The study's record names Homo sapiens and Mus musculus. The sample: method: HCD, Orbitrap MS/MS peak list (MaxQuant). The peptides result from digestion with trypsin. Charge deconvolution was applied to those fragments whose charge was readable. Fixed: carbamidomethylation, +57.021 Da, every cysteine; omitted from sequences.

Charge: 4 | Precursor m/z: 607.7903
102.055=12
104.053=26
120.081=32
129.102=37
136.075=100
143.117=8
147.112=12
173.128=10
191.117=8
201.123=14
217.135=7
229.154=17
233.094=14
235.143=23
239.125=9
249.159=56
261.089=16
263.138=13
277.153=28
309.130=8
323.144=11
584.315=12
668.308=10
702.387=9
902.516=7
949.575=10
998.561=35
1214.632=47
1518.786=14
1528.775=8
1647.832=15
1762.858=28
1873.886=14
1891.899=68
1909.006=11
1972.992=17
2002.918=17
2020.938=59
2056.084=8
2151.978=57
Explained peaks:
  102.055 imm. E
  104.053 imm. M
  120.081 imm. F
  129.102 y1-H2O
  136.075 imm. Y
  147.112 y1
  233.094 ME-CO internal
  249.159 a2
  261.089 ME internal
  277.153 b2
  702.387 y11²⁺
  1518.786 y12
  1647.832 y13
  1762.858 y14
  1873.886 y15-H2O
  1891.899 y15
  2002.918 y16-H2O
  2020.938 y16
  2151.978 y17
Peptide matches: {"YLMEEDEDAYKKQFSQYIK": "90%"}
PTMs: none
Chemical formula: C110H162N24O36S
Calculated mass: 2427.1304 Da
Precursor error: +0.7 ppm
Intensity explained: 68%
Residues the ladder does not order: Y1-L2, A9-I18